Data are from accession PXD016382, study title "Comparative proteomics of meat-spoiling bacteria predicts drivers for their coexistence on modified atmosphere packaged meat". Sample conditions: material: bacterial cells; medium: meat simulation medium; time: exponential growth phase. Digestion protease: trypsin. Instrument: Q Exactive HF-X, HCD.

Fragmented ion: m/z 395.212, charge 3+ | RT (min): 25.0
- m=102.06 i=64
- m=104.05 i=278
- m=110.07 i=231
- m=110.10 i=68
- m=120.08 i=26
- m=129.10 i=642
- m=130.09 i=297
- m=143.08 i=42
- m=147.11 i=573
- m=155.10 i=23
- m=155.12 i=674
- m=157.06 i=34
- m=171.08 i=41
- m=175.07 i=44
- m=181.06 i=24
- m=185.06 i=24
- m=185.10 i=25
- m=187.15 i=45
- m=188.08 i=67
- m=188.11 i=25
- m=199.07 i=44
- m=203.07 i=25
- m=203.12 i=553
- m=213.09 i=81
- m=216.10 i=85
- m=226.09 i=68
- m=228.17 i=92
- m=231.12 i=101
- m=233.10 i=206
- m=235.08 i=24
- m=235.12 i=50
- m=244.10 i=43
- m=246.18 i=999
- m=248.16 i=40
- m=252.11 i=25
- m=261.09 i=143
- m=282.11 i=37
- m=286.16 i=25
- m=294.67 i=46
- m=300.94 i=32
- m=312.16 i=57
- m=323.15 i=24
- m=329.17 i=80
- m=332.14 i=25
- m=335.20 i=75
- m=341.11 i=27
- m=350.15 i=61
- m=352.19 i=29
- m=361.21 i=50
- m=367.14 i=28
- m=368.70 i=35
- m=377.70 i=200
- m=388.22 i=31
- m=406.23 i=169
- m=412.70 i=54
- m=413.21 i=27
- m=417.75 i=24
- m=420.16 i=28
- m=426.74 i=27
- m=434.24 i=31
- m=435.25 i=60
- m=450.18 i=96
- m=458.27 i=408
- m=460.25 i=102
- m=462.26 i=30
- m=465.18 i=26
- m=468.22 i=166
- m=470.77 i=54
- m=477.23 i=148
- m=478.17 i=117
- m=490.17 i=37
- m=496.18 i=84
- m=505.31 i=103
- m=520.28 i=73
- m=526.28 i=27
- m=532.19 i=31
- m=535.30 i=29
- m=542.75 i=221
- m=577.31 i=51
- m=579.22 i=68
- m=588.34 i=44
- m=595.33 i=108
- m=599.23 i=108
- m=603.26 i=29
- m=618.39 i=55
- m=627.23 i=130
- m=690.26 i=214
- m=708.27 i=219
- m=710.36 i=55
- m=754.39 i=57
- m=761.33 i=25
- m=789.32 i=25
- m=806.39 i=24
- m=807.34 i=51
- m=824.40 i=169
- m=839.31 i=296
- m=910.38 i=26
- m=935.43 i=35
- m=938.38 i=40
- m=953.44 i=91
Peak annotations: 147.11 -> y1 | 248.16 -> y2 | 335.20 -> y3 | 406.23 -> y4 | 505.31 -> y5 | 618.39 -> y6 | 435.25 -> y8^2 | 470.77 -> y9^2 | 535.30 -> y10^2 | 244.10 -> b2 | 129.10 -> y1-H2O | 130.09 -> y1-NH3 | 388.22 -> y4-H2O | 426.74 -> y8-NH3^2 | 462.26 -> y9-NH3^2 | 526.28 -> y10-H2O^2 | 226.09 -> b2-H2O | 216.10 -> a2 | 102.06 -> Imm-E | 110.07 -> Imm-H
Matches:
1. NEANHIVASTK: confident
Formula: C49H82N16O18 | Matched intensity: 25% | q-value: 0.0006 | Stretches of unproven order: N4-H5
Likely co-fragmented peptide: VMENDHPDVK [z=3] - 231.12 -> b2 | 246.18 -> y2 | 361.21 -> y3 | 458.27 -> y4 | 595.33 -> y5 | 824.40 -> y7 | 938.38 -> b8 | 953.44 -> y8